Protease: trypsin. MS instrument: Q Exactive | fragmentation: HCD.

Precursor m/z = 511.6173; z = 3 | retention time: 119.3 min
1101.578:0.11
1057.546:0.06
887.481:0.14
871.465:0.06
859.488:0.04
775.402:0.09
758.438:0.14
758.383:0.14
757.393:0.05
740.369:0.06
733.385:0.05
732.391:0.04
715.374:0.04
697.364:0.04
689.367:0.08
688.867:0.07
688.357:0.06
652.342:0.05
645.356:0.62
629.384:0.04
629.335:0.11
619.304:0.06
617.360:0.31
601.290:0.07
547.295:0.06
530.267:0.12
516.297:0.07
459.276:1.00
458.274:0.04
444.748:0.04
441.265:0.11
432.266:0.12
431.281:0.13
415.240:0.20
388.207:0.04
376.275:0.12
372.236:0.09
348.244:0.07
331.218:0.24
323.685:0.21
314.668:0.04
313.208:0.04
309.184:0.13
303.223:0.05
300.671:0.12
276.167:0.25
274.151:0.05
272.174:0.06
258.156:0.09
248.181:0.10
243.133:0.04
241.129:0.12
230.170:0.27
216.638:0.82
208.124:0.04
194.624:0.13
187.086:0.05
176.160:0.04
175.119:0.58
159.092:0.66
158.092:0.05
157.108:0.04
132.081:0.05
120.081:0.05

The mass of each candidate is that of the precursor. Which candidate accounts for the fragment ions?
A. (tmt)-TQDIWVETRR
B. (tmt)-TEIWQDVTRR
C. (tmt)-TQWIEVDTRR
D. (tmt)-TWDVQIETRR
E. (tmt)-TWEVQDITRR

(C)
How many b and y ions match? 6 for A, 7 for B, 15 for C, 5 for D and 5 for E.

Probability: 99%
Fragment assignments:
ion	m/z
y1-18	157.11
y1-17	158.09
imm W	159.09
y1	175.12
y3-17^2	208.12
y3^2	216.64
cleaved tag	230.17
IE internal	243.13
TR internal	258.16
y4^2	274.15
a1	303.22
y2-18	313.21
y5^2	323.69
b1	331.22
y6^2	388.21
y3-17	415.24
a2	431.28
y3	432.27
b2-18	441.27
y7^2	444.75
b2	459.28
y4-17	530.27
y4	547.30
a3	617.36
y5-17	629.34
b3	645.36
y6-18	757.39
y6-17	758.38
b4	758.44
y6	775.40
a5	859.49
y7-17	871.47
b5	887.48
y8-17	1057.55
b7	1101.58